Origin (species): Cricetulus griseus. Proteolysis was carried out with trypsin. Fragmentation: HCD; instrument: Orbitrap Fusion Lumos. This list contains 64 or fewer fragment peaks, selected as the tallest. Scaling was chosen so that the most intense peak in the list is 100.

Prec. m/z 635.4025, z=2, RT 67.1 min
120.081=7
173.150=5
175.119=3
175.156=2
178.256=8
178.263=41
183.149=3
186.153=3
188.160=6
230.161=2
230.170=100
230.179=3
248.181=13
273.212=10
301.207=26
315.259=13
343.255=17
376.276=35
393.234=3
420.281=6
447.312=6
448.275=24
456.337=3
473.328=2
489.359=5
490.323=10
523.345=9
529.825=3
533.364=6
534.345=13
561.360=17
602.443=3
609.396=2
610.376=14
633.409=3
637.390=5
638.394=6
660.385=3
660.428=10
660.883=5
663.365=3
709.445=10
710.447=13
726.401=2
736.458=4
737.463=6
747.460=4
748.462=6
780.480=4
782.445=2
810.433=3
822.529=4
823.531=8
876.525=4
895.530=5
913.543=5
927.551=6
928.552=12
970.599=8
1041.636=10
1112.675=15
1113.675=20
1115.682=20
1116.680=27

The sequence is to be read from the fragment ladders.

The precursor at m/z 635.4025 with charge 2+ has a neutral mass of 1268.790 Da.

y series, C-terminal end first, starting from the mass of water plus a proton (19.018):
y1 376.276: +357.258 = K(+229.16)
y2 523.345: +147.069 = F
y3 610.376: +87.031 = S
y4 709.445: +99.069 = V
y5 822.529: +113.084 = L/I
From the last y ion up to MH+: 447.27 = a gap that could be A + F, after taking off the terminal +229.16

Take a proton (1.007) as the start and read the b series from the N-terminus:
b1 301.207: +300.200 = A with the terminal +229.16
b2 448.275: +147.068 = F
b3 561.360: +113.085 = L/I
b4 660.428: +99.068 = V
b5 747.460: +87.032 = S
End of the b ladder to MH+ - H2O: 504.33 = a gap that could be F + K(+229.16)

Match = [TMT6plex]-AFIVSFK[TMT6plex], mass (calc.) = 1268.790 Da. The mass differences alone cannot distinguish L from I.

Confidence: firm, 98%
What each peak is: intact tag (230.170) | y1 (376.276) | b1 (301.207) | b2 (448.275) | b3 (561.360) | y3 (610.376) | a1 (273.212) | b4 (660.428) | y4 (709.445) | y2 (523.345) | imm. F (120.081) | a2 (420.281) | a3 (533.364) | b5 (747.460) | b6-H2O (876.525) | y5 (822.529)